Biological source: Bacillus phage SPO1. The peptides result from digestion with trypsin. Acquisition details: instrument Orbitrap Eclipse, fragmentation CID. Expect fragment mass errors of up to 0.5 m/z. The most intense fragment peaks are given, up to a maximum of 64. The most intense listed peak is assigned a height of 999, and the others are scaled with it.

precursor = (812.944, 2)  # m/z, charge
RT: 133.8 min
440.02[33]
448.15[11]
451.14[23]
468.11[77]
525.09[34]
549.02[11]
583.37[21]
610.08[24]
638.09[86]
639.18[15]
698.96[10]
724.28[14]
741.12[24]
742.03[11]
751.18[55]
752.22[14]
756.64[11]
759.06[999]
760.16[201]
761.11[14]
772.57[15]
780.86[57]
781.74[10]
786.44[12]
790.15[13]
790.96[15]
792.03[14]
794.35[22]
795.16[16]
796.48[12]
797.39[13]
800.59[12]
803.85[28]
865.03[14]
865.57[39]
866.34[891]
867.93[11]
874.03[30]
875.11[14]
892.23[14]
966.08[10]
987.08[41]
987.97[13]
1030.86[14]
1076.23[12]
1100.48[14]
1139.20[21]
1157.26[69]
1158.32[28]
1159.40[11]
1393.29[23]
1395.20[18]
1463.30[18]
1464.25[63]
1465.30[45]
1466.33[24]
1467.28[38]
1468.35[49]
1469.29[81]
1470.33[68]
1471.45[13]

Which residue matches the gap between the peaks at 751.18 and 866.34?
Gap of 115.16 observed, consistent with residue mass 115.03 for aspartate (D).

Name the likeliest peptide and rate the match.
[TMTpro]-YGIIDPLTSEGR (99%)

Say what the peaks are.
  440.02 a1
  468.11 b1
  525.09 b2
  610.08 a3
  638.09 b3
  639.18 b3 13C
  741.12 y7-H2O
  751.18 b4
  752.22 b4 13C
  759.06 y7
  760.16 y7 13C
  803.85 p-H2O^2
  866.34 b5
  874.03 y8
  875.11 y8 13C
  987.08 y9
  987.97 y9 13C
  1139.20 y11-H2O
  1157.26 y11
  1158.32 y11 13C
  1393.29 b10